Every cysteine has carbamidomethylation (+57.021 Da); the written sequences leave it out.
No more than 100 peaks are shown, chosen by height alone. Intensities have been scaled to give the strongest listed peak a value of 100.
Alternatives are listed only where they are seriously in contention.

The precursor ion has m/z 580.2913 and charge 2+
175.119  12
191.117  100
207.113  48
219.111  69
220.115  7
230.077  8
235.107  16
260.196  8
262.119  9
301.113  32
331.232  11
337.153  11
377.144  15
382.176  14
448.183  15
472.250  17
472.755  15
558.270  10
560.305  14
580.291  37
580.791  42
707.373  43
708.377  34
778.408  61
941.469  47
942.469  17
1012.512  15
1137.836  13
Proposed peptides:
#1 FAYAFNDAIK 0.99
Modified residues: none; Calculated mass: 1158.5710 Da; Precursor mass error: -2.5 ppm; Cleavages seen: 7 of 9; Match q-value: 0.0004
Fragment annotation:
m/z 260.196: y2
m/z 331.232: y3
m/z 560.305: y5
m/z 707.373: y6
m/z 778.408: y7
m/z 941.469: y8
m/z 1012.512: y9
m/z 219.111: b2
m/z 382.176: b3
m/z 191.117: a2
m/z 580.291: precursor^2
m/z 207.113: internal AY-CO
m/z 230.077: internal ND
m/z 235.107: internal AY
m/z 262.119: internal FN
m/z 301.113: internal NDA
m/z 377.144: internal FND
m/z 448.183: internal AFND
m/z 220.115: b2 M+1
m/z 580.791: precursor^2 M+1
m/z 708.377: y6 M+1
m/z 942.469: y8 M+1

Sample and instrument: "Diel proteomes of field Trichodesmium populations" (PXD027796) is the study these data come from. The sample: organism: Trichodesmium; material: colonies of mixed morphology; setting: open ocean surface, subtropical Atlantic; extract: SDS protein extract, tryptic digest. Proteolysis: trypsin. MS used: Q Exactive HF.